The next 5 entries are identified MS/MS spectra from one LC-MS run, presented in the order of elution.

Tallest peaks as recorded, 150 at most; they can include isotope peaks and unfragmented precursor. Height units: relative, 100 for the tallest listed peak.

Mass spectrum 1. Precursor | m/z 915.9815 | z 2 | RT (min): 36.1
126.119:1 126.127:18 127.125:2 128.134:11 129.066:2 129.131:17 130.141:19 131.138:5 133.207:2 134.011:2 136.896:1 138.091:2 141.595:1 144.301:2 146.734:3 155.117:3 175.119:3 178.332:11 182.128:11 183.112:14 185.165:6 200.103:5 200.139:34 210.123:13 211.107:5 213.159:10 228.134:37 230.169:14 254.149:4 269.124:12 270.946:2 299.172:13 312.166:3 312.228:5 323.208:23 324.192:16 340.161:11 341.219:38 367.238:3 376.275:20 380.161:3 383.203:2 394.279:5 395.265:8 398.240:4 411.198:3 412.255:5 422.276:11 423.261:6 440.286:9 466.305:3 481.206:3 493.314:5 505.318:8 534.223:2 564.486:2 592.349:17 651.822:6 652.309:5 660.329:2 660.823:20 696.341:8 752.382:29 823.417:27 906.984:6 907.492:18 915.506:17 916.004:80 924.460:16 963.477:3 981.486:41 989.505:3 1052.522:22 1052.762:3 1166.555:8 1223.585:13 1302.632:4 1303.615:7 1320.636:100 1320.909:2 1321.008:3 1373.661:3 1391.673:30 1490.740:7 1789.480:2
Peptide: QVLVAPGNAGTAC(+57.02)SEK(+229.16) (very strong, 99%)
Explained peaks: reporter = 126.119 | reporter = 126.127 | reporter = 127.125 | reporter = 128.134 | int AG = 129.066 | reporter = 129.131 | reporter = 130.141 | reporter = 131.138 | int VL-28 = 185.165 | a2 = 200.139 | b2-18 = 210.123 | b2-17 = 211.107 | int VL = 213.159 | b2 = 228.134 | cleaved tag = 230.169 | int PGN = 269.124 | int VLV = 312.228 | b3-18 = 323.208 | b3-17 = 324.192 | int APGN = 340.161 | b3 = 341.219 | y1 = 376.275 | b4-18 = 422.276 | b4-17 = 423.261 | b4 = 440.286 | b5-18 = 493.314 | y2 = 505.318 | y3 = 592.349 | y11-18(2+) = 651.822 | y11-17(2+) = 652.309 | y11(2+) = 660.823 | y12(2+) = 696.341 | y4 = 752.382 | y5 = 823.417 | precursor-18(2+) = 906.984 | b10 = 907.492 | y6 = 924.460 | y7-18 = 963.477 | y7 = 981.486 | y8 = 1052.522 | y9 = 1166.555 | y10 = 1223.585 | y11-18 = 1302.632 | y11-17 = 1303.615 | y11 = 1320.636 | y12-18 = 1373.661 | y12 = 1391.673 | y13 = 1490.740

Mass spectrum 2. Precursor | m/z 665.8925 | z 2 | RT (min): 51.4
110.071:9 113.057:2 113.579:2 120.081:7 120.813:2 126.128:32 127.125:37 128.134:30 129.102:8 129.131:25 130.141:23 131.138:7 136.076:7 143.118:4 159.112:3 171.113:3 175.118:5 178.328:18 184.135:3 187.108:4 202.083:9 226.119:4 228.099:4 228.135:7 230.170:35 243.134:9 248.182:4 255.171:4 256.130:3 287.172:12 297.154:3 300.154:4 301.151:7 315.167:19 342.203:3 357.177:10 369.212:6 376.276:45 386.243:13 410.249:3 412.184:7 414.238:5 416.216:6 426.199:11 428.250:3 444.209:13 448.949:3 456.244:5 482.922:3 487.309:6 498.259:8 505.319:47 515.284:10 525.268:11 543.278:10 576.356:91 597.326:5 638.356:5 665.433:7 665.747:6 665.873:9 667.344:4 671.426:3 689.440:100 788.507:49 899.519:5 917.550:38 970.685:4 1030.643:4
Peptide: VSGGLEVLAEK(+229.16) (very strong, 99%)
Explained peaks: reporter = 126.128 | reporter = 127.125 | reporter = 128.134 | reporter = 129.131 | reporter = 130.141 | reporter = 131.138 | int GL-28 = 143.118 | a2 = 159.112 | int GL = 171.113 | b2 = 187.108 | int SGG = 202.083 | b3-18 = 226.119 | int GGL = 228.135 | cleaved tag = 230.170 | int LE = 243.134 | int GLE = 300.154 | b4 = 301.151 | int SGGL = 315.167 | int LEV = 342.203 | int GGLE = 357.177 | y1 = 376.276 | y5-17(2+) = 386.243 | b5 = 414.238 | y2-18 = 487.309 | y2 = 505.319 | a6 = 515.284 | b6-18 = 525.268 | b6 = 543.278 | y3 = 576.356 | y4-18 = 671.426 | y4 = 689.440 | y5 = 788.507 | y6 = 917.550 | y7 = 1030.643

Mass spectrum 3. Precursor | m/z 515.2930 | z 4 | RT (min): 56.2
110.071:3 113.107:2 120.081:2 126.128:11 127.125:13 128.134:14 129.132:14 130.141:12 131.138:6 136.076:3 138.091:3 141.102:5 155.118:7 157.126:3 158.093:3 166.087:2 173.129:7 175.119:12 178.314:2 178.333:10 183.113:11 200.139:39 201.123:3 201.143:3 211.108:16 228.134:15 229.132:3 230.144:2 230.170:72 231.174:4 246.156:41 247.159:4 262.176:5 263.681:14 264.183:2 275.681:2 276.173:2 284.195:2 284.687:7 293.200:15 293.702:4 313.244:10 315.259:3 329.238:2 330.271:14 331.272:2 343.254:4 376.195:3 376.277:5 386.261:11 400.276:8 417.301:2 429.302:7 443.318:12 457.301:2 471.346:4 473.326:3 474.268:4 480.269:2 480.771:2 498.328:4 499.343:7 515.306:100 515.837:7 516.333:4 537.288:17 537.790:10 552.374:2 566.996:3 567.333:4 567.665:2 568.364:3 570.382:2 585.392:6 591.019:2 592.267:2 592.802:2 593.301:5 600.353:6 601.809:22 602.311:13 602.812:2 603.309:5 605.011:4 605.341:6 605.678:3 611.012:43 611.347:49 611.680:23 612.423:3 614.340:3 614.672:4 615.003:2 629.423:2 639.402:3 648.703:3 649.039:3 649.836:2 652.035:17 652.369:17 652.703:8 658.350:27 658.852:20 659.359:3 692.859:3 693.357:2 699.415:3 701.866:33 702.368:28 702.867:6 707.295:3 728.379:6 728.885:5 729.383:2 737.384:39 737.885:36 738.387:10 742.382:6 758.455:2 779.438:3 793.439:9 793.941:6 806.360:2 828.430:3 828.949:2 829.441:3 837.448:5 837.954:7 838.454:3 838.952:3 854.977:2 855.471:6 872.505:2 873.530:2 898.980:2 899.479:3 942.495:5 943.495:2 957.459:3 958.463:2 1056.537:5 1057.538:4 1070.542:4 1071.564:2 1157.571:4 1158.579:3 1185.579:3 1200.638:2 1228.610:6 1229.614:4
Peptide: NLK(+229.16)ASLENSLREVEAR (very strong, 99%)
Explained peaks: reporter = 126.128 | reporter = 127.125 | reporter = 128.134 | reporter = 129.132 | reporter = 130.141 | reporter = 131.138 | y1-17 = 158.093 | int SL-28 = 173.129 | y1 = 175.119 | int SL-18 = 183.113 | a2 = 200.139 | int SL = 201.123 | a2 13C = 201.143 | b2-17 = 211.108 | b2 = 228.134 | y2-17 = 229.132 | cleaved tag = 230.170 | cleaved tag 13C = 231.174 | y2 = 246.156 | y2 13C = 247.159 | b3-18(2+) = 284.195 | b3-17(2+) = 284.687 | b3(2+) = 293.200 | b3(2+) 13C = 293.702 | int K(+229.16)A = 429.302 | int LK(+229.16) = 471.346 | y4 = 474.268 | y8(2+) = 480.269 | y8(2+) 13C = 480.771 | int K(+229.16)AS = 516.333 | y9(2+) = 537.288 | y9(2+) 13C = 537.790 | b3-17 = 568.364 | b3 = 585.392 | y10-18(2+) = 592.802 | y10-17(2+) = 593.301 | y10(2+) = 601.809 | y10(2+) 13C = 602.311 | y10(2+) 13C2 = 602.812 | b14(3+) = 605.011 | b14(3+) 13C = 605.341 | b14(3+) 13C2 = 605.678 | y14(3+) = 611.012 | y14(3+) 13C = 611.347 | y14(3+) 13C2 = 611.680 | int LK(+229.16)AS = 629.423 | b4-17 = 639.402 | y15(3+) = 648.703 | y15(3+) 13C = 649.039 | y11-17(2+) = 649.836 | y11(2+) = 658.350 | y11(2+) 13C = 658.852 | y11(2+) 13C2 = 659.359 | y12-18(2+) = 692.859 | y12-18(2+) 13C = 693.357 | y12(2+) = 701.866 | y12(2+) 13C = 702.368 | y12(2+) 13C2 = 702.867 | y13-18(2+) = 728.379 | y13-18(2+) 13C = 728.885 | y13-18(2+) 13C2 = 729.383 | y13(2+) = 737.384 | y13(2+) 13C = 737.885 | y13(2+) 13C2 = 738.387 | y6-17 = 742.382 | y7-17 = 855.471 | y8-17 = 942.495 | y8-17 13C = 943.495 | y9-17 = 1056.537 | y9-17 13C = 1057.538 | y10-17 = 1185.579

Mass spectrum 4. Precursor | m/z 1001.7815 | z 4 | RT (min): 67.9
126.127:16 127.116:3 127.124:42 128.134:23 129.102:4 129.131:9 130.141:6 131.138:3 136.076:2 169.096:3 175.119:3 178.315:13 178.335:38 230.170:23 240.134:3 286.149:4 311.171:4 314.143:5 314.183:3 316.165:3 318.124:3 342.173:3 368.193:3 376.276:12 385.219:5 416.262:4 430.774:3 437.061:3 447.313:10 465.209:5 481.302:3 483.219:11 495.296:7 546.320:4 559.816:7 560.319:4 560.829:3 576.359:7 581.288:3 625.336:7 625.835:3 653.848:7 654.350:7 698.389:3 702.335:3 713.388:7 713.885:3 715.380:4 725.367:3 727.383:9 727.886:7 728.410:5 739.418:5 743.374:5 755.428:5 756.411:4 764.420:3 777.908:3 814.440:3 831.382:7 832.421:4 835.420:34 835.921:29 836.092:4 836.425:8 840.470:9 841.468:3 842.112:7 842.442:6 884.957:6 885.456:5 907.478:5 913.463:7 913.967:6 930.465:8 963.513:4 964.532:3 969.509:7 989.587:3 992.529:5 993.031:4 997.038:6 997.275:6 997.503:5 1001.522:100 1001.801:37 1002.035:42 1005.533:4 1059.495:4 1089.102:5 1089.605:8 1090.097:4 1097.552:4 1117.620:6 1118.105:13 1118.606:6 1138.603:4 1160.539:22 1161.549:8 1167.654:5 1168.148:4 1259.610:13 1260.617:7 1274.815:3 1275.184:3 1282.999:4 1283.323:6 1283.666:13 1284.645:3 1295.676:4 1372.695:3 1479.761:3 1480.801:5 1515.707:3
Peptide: (+229.16)-C(+57.02)K(+229.16)LEEMGFTDVGPENK(+229.16)PVSVQETYEAK(+229.16) at M+2 (very strong, 99%)
Explained peaks: reporter = 126.127 | reporter = 127.124 | reporter = 128.134 | reporter = 129.131 | reporter = 130.141 | reporter = 131.138 | immonium Y = 136.076 | cleaved tag = 230.170 | y1 = 376.276 | b3(2+) = 430.774 | y2 = 447.313 | b4(2+) = 495.296 | b5(2+) = 559.816 | b5(2+) 13C = 560.319 | y3 = 576.359 | b6(2+) = 625.336 | b6(2+) 13C = 625.835 | b7(2+) = 653.848 | b7(2+) 13C = 654.350 | b8(2+) = 727.383 | b8(2+) 13C = 727.886 | y4 = 739.418 | b9(2+) = 777.908 | b10(2+) = 835.420 | b10(2+) 13C = 835.921 | b10(2+) 13C2 = 836.425 | y5 = 840.470 | y5 13C = 841.468 | b11(2+) = 884.957 | b11(2+) 13C = 885.456 | b12(2+) = 913.463 | b12(2+) 13C = 913.967 | y6 = 969.509 | b4 = 989.587 | precursor-17(4+) = 997.038 | y15(2+) = 1089.102 | y15(2+) 13C = 1089.605 | y15(2+) 13C2 = 1090.097 | y7 = 1097.552 | y16(2+) = 1117.620 | y19(2+) = 1275.184

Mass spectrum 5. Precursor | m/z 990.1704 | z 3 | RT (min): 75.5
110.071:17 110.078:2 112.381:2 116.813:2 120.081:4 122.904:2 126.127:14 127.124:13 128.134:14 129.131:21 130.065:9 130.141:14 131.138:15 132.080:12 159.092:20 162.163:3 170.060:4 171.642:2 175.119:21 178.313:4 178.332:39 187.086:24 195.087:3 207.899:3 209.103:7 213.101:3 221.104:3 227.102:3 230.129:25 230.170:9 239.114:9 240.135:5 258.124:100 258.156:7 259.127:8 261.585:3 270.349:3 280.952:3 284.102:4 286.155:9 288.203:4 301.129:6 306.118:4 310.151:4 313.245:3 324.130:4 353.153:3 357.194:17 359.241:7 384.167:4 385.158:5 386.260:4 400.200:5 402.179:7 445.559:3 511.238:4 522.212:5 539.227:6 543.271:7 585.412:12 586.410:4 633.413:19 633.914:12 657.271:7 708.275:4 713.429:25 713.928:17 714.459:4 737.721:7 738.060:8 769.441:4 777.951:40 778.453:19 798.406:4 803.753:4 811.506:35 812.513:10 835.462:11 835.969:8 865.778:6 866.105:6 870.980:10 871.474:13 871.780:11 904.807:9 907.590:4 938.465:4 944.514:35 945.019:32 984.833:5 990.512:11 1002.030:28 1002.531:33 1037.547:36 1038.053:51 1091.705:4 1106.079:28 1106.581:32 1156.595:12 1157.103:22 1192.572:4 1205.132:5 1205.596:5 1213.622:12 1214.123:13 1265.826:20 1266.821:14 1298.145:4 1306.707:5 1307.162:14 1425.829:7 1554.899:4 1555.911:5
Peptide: AWVWNTHADFADEC(+57.02)PK(+229.16)PELLAIR (very strong, 99%)
Explained peaks: immonium H = 110.071 | immonium F = 120.081 | reporter = 126.127 | reporter = 127.124 | reporter = 128.134 | reporter = 129.131 | reporter = 130.141 | reporter = 131.138 | immonium W = 159.092 | y1 = 175.119 | int HA = 209.103 | int TH-18 = 221.104 | int PE = 227.102 | a2 = 230.129 | cleaved tag = 230.170 | int TH = 239.114 | b2 = 258.124 | b2 13C = 259.127 | int WV = 286.155 | y2 = 288.203 | int WN = 301.129 | int THA = 310.151 | int HAD = 324.130 | b3 = 357.194 | y3 = 359.241 | int WNT-18 = 384.167 | int VWN = 400.200 | int WNT = 402.179 | b4 = 543.271 | y5 = 585.412 | y5 13C = 586.410 | y9(2+) = 633.413 | y9(2+) 13C = 633.914 | y10(2+) = 713.429 | y10(2+) 13C = 713.928 | y6 = 714.459 | y11-17(2+) = 769.441 | y11(2+) = 777.951 | y11(2+) 13C = 778.453 | y7 = 811.506 | y7 13C = 812.513 | y12(2+) = 835.462 | y12(2+) 13C = 835.969 | y13(2+) = 870.980 | y13(2+) 13C = 871.474 | int PK(+229.16)PELL = 907.590 | y14(2+) = 944.514 | y14(2+) 13C = 945.019 | y15(2+) = 1002.030 | y15(2+) 13C = 1002.531 | y16(2+) = 1037.547 | y16(2+) 13C = 1038.053 | y17(2+) = 1106.079 | y17(2+) 13C = 1106.581 | y18(2+) = 1156.595 | y18(2+) 13C = 1157.103 | y19(2+) = 1213.622 | y19(2+) 13C = 1214.123 | y9 = 1265.826 | y9 13C = 1266.821 | y20-17(2+) = 1298.145 | y11 = 1554.899 | y11 13C = 1555.911

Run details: Origin (species): Homo sapiens. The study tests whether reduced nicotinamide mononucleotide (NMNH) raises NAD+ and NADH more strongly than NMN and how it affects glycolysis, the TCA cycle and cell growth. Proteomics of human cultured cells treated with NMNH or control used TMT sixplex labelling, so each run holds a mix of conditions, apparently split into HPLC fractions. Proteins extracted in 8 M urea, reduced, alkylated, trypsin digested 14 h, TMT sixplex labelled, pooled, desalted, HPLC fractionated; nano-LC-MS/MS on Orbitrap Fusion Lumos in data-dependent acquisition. Recorded for this sample: material: cultured cells. Proteins were subjected to digestion with trypsin. MS2 spectra: HCD, acquired on Orbitrap Fusion Lumos.